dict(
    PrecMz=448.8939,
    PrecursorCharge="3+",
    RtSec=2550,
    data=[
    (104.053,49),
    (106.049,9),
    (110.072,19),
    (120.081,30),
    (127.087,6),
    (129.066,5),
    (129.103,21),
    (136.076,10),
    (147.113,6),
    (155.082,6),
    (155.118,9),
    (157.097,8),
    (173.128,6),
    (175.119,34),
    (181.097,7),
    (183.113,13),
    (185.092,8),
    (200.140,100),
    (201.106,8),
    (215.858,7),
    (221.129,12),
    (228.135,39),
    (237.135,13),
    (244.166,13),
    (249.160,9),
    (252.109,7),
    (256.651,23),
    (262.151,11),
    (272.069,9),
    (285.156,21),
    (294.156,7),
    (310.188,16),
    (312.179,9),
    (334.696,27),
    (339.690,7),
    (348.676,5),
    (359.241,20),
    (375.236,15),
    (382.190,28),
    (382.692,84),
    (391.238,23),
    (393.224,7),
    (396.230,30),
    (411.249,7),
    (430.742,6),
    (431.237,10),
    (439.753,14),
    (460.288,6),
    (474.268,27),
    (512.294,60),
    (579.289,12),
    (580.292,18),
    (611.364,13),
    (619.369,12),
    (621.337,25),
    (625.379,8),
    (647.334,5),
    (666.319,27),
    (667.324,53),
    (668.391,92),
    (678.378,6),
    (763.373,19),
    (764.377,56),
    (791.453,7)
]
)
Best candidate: NHKGDTAFDLAR (0.90)
Elemental formula: C57H89N19O19 | Matched intensity: 13% | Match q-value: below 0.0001 | Source protein: Cyclin-dependent kinase 4 inhibitor C (Cdkn2c, Q60772) | Position in protein: 134-145 | Taxon: Mus musculus | Residues the ladder does not order: N1-H2, K3-A7, L10-A11
Annotation:
immonium H: 110.07
immonium F: 120.08
y1: 175.12
b2: 252.11
y3: 359.24
y4: 474.27
y5: 621.34
Likely co-fragmented peptide: NLGVHISR/2 at m/z 448.26, with b2 228.14, y2 262.15, b3 285.16, y3 375.24, y4 512.29, y5 611.36

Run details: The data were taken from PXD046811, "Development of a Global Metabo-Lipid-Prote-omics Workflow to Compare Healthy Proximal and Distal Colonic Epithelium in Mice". This sample is of Mus musculus origin. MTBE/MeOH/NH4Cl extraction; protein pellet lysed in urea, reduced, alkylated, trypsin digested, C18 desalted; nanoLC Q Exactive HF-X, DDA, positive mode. Experimental condition: genotype: wild type; health: healthy. For digestion, trypsin was used. These are HCD spectra acquired on Q Exactive HF-X.